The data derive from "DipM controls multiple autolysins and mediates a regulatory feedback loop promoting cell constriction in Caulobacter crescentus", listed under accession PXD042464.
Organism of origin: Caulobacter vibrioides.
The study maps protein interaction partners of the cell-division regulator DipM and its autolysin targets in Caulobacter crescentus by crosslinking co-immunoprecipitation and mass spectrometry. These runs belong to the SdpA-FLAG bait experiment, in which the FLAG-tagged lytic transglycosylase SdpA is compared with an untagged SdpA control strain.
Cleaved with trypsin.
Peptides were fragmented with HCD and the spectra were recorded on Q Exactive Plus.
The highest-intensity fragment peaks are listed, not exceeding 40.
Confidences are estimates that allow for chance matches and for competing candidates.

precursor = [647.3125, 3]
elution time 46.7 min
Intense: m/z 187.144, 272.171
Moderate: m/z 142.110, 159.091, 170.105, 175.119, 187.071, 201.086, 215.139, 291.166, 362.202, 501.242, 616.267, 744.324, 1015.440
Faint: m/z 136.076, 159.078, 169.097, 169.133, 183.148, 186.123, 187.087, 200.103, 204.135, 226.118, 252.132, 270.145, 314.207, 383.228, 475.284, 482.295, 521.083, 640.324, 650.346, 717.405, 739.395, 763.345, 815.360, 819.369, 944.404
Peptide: ADAPATLVWAEAQDGGDPR
Conf.: high
Modifications: none | Chemical formula: C83H126N24O30 | Calculated monoisotopic mass: 1938.9072 Da | Bond coverage: 11 of 18 | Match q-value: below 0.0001 | Protein match: Aminoacyl peptidase (CCNA_02753, A0A0H3C9W9) | Protein positions: 336-354 | Species: Caulobacter vibrioides | Precursor neutral mass: 1938.916 Da | Residues whose order the peaks leave open: A1-D2, A3-L7, G15-D17
Ions assigned:
159.078	a2
159.091	W immonium
169.097	int(AP)
175.119	y1
187.071	b2
187.144	int(TL-CO)
200.103	int(AQ)
201.086	int(AE)
215.139	int(TL)
252.132	int(PAT-H2O)
270.145	int(PAT)
272.171	y2
314.207	int(TLV)
383.228	int(PATL)
482.295	int(PATLV)
501.242	y5
616.267	y6
640.324	b7
739.395	b8
744.324	y7
815.360	y8
944.404	y9
1015.440	y10